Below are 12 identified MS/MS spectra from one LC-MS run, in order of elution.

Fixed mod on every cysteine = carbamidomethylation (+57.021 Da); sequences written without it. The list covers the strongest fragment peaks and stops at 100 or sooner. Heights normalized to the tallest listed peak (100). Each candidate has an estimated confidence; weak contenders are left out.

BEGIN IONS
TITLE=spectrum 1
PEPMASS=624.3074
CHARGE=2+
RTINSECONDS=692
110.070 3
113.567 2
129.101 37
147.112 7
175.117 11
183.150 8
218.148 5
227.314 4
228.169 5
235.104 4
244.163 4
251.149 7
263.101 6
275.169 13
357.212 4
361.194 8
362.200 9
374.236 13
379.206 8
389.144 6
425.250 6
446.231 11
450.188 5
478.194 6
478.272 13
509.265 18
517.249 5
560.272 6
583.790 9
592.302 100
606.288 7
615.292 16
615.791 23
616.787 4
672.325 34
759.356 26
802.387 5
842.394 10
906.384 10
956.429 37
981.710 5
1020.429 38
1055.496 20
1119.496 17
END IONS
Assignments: y1 +R = 175.12, y4 +AAE = 446.23, y6 +PE = 672.33, y7 +S = 759.36, y8 +M[+15.9949] = 906.38, y9 +N = 1020.43, y10 +V = 1119.50, b2 +KV = 228.17, y8-CH4SO = 842.39, y9-CH4SO = 956.43, y10-CH4SO = 1055.50, b4-CH4SO = 425.25, prec-CH4SO++ = 592.30, prec-H2O++ = 615.29, prec-NH3++ = 615.79
ID: KVNM[+15.9949]SPEAAER
Reliability: high, 99%
Mods: oxidation on M4
Intensity explained: 61%
From protein: Eukaryotic translation initiation factor 3 subunit E (TGME49_273520, A0A125YQR2)
Position in protein: 453-463

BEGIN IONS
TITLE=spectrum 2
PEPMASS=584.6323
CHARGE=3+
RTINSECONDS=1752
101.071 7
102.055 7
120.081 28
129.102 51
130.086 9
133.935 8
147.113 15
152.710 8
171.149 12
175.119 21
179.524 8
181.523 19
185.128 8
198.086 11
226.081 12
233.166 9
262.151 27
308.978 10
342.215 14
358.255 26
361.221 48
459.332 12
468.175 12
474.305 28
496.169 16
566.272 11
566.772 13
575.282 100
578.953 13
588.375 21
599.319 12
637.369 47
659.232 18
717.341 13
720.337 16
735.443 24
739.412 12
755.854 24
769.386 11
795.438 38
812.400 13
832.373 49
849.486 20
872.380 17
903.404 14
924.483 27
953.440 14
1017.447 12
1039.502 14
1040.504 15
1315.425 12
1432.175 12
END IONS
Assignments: y1 +K = 147.11, y4 +ALK = 459.33, y5 +E = 588.38, y6 +F = 735.44, y7 +N = 849.49, y13++ = 720.34, y14++ +A = 755.85, y15++ +I = 812.40, b7 = 717.34, b8 +D = 832.37, b9 +A = 903.40, b10 +N = 1017.45, y1-H2O = 129.10, y1-NH3 = 130.09, prec-NH3+++ = 578.95, imm. E = 102.06, imm. F = 120.08
ID: KIASSDDDANFEALKK
Reliability: high, 99%
Mods: none
Intensity explained: 34%
From protein: Heat shock protein 101, putative (TGME49_257990, S8GLC5)
Position in protein: 147-162

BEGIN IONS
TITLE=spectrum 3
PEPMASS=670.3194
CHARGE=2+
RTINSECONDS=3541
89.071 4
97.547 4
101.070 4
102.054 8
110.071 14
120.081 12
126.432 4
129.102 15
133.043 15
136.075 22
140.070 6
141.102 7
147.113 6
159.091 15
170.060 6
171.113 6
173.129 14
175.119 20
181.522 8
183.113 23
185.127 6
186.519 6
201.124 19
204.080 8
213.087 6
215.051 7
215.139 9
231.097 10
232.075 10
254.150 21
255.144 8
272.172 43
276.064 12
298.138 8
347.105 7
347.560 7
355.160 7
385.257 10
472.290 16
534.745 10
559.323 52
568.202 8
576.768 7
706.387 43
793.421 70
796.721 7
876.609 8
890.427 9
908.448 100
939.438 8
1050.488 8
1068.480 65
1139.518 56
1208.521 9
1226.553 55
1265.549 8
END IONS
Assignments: y1 +R = 175.12, y2 +P = 272.17, y3 +L = 385.26, y4 +S = 472.29, y5 +S = 559.32, y6 +F = 706.39, y7 +S = 793.42, y8 +D = 908.45, y9++ +C = 534.75, y10 +A = 1139.52, y11 +S = 1226.55, b2 +LS = 201.12, b10 = 1068.48, y2-NH3 = 255.14, y8-H2O = 890.43, b2-H2O = 183.11, b3-H2O = 254.15, a2 = 173.13, int(AC-CO) = 204.08, int(AC) = 232.08, int(CD) = 276.06, int(ACD) = 347.11, imm. F = 120.08, imm. C(cam) = 133.04
ID: LSACDSFSSLPR
Reliability: high, 99%
Mods: only the fixed ones
Intensity explained: 73%
From protein: START-2 domain protein (TGME49_252430, S8FAR3)
Position in protein: 407-418

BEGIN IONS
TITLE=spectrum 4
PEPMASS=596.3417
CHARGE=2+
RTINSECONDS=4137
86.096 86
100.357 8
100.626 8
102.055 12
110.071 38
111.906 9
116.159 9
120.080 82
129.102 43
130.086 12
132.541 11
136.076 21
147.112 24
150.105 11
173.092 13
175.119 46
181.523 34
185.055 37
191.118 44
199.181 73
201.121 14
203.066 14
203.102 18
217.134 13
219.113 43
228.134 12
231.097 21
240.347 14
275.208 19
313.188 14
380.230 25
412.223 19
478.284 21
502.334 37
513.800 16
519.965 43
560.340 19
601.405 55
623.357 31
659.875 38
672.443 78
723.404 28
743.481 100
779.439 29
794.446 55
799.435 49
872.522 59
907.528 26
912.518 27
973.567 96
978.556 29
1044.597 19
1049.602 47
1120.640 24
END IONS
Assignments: y1 +R = 175.12, y4 +TIL = 502.33, y5 +V = 601.41, y6 +A = 672.44, y7 +A = 743.48, y8 +E = 872.52, y9 +T = 973.57, y10 +A = 1044.60, b2 +FA = 219.11, y9-H2O++ = 478.28, y10-H2O++ = 513.80, a2 = 191.12, int(AT) = 173.09, int(VT) = 201.12, int(TE-CO) = 203.10, int(TE) = 231.10, imm. L/I = 86.10, imm. E = 102.06, imm. F = 120.08
ID: FATEAAVTILR
Reliability: high, 99%
Mods: none
Intensity explained: 49%
From protein: T-complex protein 1 subunit alpha (TGME49_229990, A0A125YJ02)
Position in protein: 520-530

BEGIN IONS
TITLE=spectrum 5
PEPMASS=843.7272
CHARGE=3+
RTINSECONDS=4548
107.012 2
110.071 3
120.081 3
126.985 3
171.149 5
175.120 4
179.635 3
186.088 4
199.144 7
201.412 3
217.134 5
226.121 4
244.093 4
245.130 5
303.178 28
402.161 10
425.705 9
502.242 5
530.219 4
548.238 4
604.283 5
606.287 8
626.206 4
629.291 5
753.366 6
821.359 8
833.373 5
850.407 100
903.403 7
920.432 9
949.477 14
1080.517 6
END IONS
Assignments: y1 +R = 175.12, y2 +Q = 303.18, y5 +TSD = 606.29, y7 +PF = 850.41, y7++ = 425.71, y8 +V = 949.48, y9 +M = 1080.52, b2 +VV = 199.14, b7 = 821.36, b8 +V = 920.43, y7-NH3 = 833.37, b8-NH3 = 903.40, a2 = 171.15, int(GQ) = 186.09, int(PF-CO) = 217.13, int(DQ) = 244.09, int(PF) = 245.13, int(TNAD) = 402.16, int(PFTSD) = 548.24, imm. F = 120.08
ID: VVNCYGQVTNADQMVPFTSDQR
Reliability: fairly high, 90%
Mods: only the fixed ones
Intensity explained: 84%
From protein: Cysteine repeat modular protein A (TGRH88_069420, A0A7J6K144)
Position in protein: 542-563

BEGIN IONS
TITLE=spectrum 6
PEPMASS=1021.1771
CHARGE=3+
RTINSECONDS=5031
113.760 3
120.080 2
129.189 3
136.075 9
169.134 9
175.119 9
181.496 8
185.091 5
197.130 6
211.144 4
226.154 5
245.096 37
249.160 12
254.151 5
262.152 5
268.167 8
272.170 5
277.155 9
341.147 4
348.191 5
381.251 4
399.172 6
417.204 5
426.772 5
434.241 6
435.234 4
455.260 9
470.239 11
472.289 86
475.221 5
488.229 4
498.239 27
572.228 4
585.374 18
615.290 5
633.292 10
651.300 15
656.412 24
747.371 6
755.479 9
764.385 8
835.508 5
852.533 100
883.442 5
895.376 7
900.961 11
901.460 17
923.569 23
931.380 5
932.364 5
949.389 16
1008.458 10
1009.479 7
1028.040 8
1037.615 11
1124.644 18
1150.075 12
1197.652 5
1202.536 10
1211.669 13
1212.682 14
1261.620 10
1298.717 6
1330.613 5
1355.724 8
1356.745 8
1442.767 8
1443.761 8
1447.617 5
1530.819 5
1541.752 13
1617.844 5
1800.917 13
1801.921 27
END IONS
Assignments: y1 +R = 175.12, y2 +S = 262.15, y4 +PI = 472.29, y5 +L = 585.37, y6 +A = 656.41, y7 +V = 755.48, y8 +P = 852.53, y8++ = 426.77, y9 +A = 923.57, y10 +N = 1037.62, y11 +S = 1124.64, y12 +S = 1211.67, y13 +S = 1298.72, y14 +G = 1355.72, y15 +S = 1442.77, y19 = 1800.92, y19++ = 900.96, b2 +YI = 277.16, b3 +A = 348.19, b6 +SSE = 651.30, b7 +L = 764.39, b12 = 1261.62, y4-NH3 = 455.26, y8-NH3 = 835.51, b6-H2O = 633.29, a2 = 249.16, int(VP-CO) = 169.13, int(PS) = 185.09, int(VP) = 197.13, int(LP) = 211.14, int(PM[+15.9949]) = 245.10, int(PGV) = 254.15, int(APV) = 268.17, int(PVAL) = 381.25, int(PM[+15.9949]PG) = 399.17, int(PM[+15.9949]PGV) = 498.24, imm. Y = 136.08, y19++ iso1 = 901.46, y12 iso1 = 1212.68, y15 iso1 = 1443.76, y19 iso1 = 1801.92
ID: YIASSELPM[+15.9949]PGVPSSSSGSSSNAPVALPISR
Reliability: high, 99%
Mods: oxidation on M9
Intensity explained: 75%
From protein: Myosin F (TGME49_278870, A0A125YRU2)
Position in protein: 144-174

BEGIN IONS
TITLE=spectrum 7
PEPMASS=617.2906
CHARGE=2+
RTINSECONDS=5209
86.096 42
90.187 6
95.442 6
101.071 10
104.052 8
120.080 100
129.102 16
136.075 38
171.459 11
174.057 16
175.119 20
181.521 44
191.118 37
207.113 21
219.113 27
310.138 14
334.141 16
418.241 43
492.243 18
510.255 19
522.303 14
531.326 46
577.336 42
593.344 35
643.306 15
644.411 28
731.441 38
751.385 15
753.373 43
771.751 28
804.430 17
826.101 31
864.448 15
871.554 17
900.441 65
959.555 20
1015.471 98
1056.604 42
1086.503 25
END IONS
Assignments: y1 +R = 175.12, y4 +IFS = 522.30, y5 +A = 593.34, y6 +C = 753.37, y7 +F = 900.44, y8 +D = 1015.47, y9 +A = 1086.50, b2 +FA = 219.11, b3 +D = 334.14, a2 = 191.12, imm. L/I = 86.10, imm. F = 120.08
ID: FADFCAIFSR
Reliability: high, 99%
Mods: only the fixed ones
Intensity explained: 46%
From protein: Calmodulin (TGME49_226040, A0A125YWI5)
Position in protein: 157-166

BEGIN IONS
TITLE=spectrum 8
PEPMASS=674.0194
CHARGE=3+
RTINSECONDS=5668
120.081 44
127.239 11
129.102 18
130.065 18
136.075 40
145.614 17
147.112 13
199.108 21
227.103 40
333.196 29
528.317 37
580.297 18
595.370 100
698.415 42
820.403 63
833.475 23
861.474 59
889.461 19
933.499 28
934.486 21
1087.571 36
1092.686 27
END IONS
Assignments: y1 +K = 147.11, y2 +W = 333.20, y7 = 820.40, y8 +L = 933.50, y10++ +PE = 580.30, b6 = 698.42, b7 +Y = 861.47, b9 +PE = 1087.57, y1-H2O = 129.10, a7 = 833.48, int(PE-CO) = 199.11, int(PE) = 227.10, imm. Y = 136.08
ID: KVDIIEYPELGMEAVWK
Reliability: fairly high, 90%
Mods: none
Intensity explained: 59%
From protein: Fumarate hydratase (TGME49_267330, S8EVV6)
Position in protein: 735-751

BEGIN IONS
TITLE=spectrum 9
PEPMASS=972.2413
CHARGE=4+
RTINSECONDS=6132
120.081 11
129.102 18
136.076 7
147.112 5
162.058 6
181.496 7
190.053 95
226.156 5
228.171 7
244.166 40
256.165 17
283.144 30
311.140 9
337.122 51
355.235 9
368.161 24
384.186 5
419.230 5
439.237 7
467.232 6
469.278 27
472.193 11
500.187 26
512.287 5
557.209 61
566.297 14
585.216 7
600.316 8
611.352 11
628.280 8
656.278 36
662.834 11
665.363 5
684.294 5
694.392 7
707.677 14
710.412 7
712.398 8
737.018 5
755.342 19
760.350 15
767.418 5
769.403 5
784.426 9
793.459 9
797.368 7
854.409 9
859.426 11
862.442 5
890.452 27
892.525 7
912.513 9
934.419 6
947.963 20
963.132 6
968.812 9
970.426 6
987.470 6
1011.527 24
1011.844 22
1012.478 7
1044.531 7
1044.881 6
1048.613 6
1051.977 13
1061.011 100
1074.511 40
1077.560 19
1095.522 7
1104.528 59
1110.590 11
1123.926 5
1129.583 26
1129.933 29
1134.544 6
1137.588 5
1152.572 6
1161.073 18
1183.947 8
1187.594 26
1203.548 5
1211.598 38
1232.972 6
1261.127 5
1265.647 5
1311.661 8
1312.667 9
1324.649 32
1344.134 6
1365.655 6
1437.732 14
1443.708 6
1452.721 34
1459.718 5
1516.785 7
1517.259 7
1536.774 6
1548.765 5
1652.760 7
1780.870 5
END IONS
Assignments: y1 +K = 147.11, y2 +P = 244.17, y4 +PQ = 469.28, y5 +M = 600.32, y6 +C = 760.35, y7 +V = 859.43, y8 +Q = 987.47, y9 +S = 1074.51, y10 +L = 1187.59, y11 +H = 1324.65, y11++ = 662.83, y12 +L = 1437.73, y16++ = 890.45, y17++ +D = 947.96, y18++ +E = 1012.48, y19++ +P = 1061.01, y19+++ = 707.68, y20++ +S = 1104.53, y21++ +L = 1161.07, y22++ +T = 1211.60, y23++ +V = 1261.13, y24++ +T = 1311.66, y27++ +PGQ = 1452.72, y27+++ = 968.81, y28++ +K = 1516.79, y28+++ = 1011.53, y29+++ +V = 1044.53, y30+++ +V = 1077.56, y31+++ +V = 1110.59, y32+++ +G = 1129.58, y33+++ +Y = 1183.95, y34+++ +F = 1232.97, b1 +[+42.0106]-M[+15.9949] = 190.05, b2 +F = 337.12, b3 +Y = 500.19, b4 +G = 557.21, b5 +V = 656.28, b6 +V = 755.34, b7 +V = 854.41, y1-H2O = 129.10, y2-H2O = 226.16, y20-H2O++ = 1095.52, y21-NH3++ = 1152.57, y27-H2O++ = 1443.71, b14-NH3 = 1548.77, a1 = 162.06, a3 = 472.19, a5 = 628.28, int(VK) = 228.17, int(GVV) = 256.17, int(FY-CO) = 283.14, int(FY) = 311.14, int(GVVV) = 355.24, int(FYG) = 368.16, int(PGQT) = 384.19, int(YGVV) = 419.23, int(FYGV) = 467.23, int(PEDGGE) = 585.22, imm. F = 120.08, imm. Y = 136.08
ID: [+42.0106]-M[+15.9949]FYGVVVKPGQTVTLSPEDGGEVLHLSQVCMPQPK
Reliability: high, 99%
Mods: acetylation on the N-terminus and oxidation on M1
Intensity explained: 79%
From protein: Nuclear factor NF3 (TGME49_260440, A0A125YQM3)
Position in protein: 1-35

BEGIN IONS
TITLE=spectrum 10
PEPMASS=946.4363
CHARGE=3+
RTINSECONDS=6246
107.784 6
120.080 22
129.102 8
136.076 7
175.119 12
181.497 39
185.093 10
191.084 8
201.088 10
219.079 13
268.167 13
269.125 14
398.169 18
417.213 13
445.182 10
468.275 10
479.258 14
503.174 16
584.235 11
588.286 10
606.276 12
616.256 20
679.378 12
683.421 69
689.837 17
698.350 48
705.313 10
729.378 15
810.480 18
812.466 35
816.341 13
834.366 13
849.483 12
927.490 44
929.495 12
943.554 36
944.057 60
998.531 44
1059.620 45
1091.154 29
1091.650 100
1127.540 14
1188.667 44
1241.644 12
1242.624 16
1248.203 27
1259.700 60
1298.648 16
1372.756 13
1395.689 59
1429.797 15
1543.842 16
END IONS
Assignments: y1 +R = 175.12, y6 = 683.42, y7 +E = 812.47, y8 +D = 927.49, y9 +A = 998.53, y12 +GNE = 1298.65, y13 +P = 1395.69, y13++ = 698.35, y13-NH3++ = 689.84, int(PGN) = 269.13, int(EPGN) = 398.17, int(PTFA) = 417.21, int(PGNEAD) = 584.24, imm. F = 120.08
ID: SEPTFAAFEDAFEPGNEADEPAQVLR
Reliability: fairly high, 90%
Mods: none
Intensity explained: 35%
From protein: AMP deaminase (TGME49_234280, S8F041)
Position in protein: 843-868

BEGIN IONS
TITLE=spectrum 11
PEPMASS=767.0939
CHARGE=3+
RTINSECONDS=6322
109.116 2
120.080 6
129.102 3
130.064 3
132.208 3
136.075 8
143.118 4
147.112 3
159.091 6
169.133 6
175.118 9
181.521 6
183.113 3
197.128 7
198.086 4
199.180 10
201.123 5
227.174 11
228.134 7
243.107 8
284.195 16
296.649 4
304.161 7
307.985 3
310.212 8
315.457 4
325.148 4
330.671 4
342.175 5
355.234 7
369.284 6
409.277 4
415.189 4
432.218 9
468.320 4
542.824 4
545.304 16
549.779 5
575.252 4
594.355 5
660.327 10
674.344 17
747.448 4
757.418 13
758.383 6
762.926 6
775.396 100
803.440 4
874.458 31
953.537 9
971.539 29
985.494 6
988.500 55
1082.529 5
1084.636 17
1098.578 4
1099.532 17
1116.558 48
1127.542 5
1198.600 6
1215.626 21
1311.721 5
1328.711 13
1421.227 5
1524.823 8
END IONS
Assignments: y1 +R = 175.12, y2 +E = 304.16, y3 +Q = 432.22, y4 +L = 545.30, y5 +E = 674.34, y6 +T = 775.40, y7 +V = 874.46, y8 +N = 988.50, y9 +Q = 1116.56, y10 +V = 1215.63, y11 +L = 1328.71, y13 +PV = 1524.82, y13++ = 762.93, b2 +LL = 227.17, b3 +G = 284.20, b5 +LA = 468.32, b11 = 1084.64, y3-NH3 = 415.19, y9-NH3 = 1099.53, y9-H2O++ = 549.78, y10-NH3 = 1198.60, b7-H2O = 594.36, b8-H2O = 757.42, b10-H2O = 953.54, a2 = 199.18, int(PV-CO) = 169.13, int(VT-H2O) = 183.11, int(PV) = 197.13, int(VT) = 201.12, int(VQ) = 228.13, int(QN) = 243.11, int(PVL) = 310.21, int(VQN) = 342.18, int(LGLA) = 355.23, int(PVLV) = 409.28, imm. Y = 136.08
ID: LLGLAGSYPVLVQNVTELQER
Reliability: high, 99%
Mods: none
Intensity explained: 77%
From protein: Micronemal protein 15 (MIC15, Q1PA41)
Position in protein: 2738-2758

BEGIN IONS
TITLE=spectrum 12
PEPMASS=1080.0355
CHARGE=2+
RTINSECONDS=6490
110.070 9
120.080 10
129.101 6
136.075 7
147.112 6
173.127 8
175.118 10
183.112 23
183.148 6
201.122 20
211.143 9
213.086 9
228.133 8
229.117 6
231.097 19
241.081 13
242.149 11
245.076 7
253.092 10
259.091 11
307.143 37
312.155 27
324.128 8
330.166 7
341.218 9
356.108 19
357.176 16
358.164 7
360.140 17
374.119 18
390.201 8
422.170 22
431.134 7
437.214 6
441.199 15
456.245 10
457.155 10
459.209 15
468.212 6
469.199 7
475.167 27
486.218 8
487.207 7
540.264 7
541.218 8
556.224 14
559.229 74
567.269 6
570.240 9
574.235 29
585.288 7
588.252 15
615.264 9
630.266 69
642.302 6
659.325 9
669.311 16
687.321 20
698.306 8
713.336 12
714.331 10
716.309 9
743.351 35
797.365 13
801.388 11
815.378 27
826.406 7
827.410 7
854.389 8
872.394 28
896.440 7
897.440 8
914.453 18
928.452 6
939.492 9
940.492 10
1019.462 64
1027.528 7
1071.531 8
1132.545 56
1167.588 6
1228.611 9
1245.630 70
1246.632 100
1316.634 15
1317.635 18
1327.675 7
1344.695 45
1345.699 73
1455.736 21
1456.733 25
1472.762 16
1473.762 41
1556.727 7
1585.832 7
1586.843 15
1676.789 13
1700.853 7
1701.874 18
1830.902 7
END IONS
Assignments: y1 +K = 147.11, y2 +C = 307.14, y3 +D = 422.17, y4 +H = 559.23, y5 +A = 630.27, y6 +I = 743.35, y7 +E = 872.39, y8 +F = 1019.46, y9 +L = 1132.55, y10 +L = 1245.63, y11 +V = 1344.70, y12 +Q = 1472.76, y13 +L = 1585.83, y14 +D = 1700.85, b2 +VT = 201.12, b3 +E = 330.17, b4 +E = 459.21, b5 +D = 574.24, b6 +L = 687.32, b7 +Q = 815.38, b8 +V = 914.45, b9 +L = 1027.53, y1-H2O = 129.10, y4-H2O = 541.22, y7-H2O = 854.39, y10-NH3 = 1228.61, y11-NH3 = 1327.68, y12-NH3 = 1455.74, b2-H2O = 183.11, b3-H2O = 312.16, b4-H2O = 441.20, b5-H2O = 556.22, b6-H2O = 669.31, b7-H2O = 797.37, b8-H2O = 896.44, a2 = 173.13, a6 = 659.33, prec-NH3++ = 1071.53, int(TE-H2O) = 213.09, int(QV) = 228.13, int(DL) = 229.12, int(TE) = 231.10, int(EE-H2O) = 241.08, int(LQ) = 242.15, int(ED) = 245.08, int(HD) = 253.09, int(EE) = 259.09, int(AHD) = 324.13, int(LQV) = 341.22, int(EED-H2O) = 356.11, int(DLQ) = 357.18, int(TEE) = 360.14, int(EED) = 374.12, int(LFE) = 390.20, int(IAHD) = 437.21, int(DLQV) = 456.25, int(TEED) = 475.17, int(EDLQ) = 486.22, imm. H = 110.07, imm. F = 120.08, b8-H2O iso1 = 897.44, y10 iso1 = 1246.63, y11 iso1 = 1345.70, y12-NH3 iso1 = 1456.73
ID: VTEEDLQVLLFEIAHDCK
Reliability: high, 99%
Mods: only the fixed ones
Intensity explained: 79%
From protein: Rhoptry protein ROP15 (ROP15, S8GHP7)
Position in protein: 179-196

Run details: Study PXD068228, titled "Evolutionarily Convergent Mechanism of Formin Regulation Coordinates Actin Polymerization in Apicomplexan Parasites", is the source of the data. Taxon: Toxoplasma gondii ME49. Sample details: strain: ME49; extract: in-gel tryptic digest. The proteins had been digested by trypsin. Tandem mass spectra were obtained on Orbitrap Eclipse.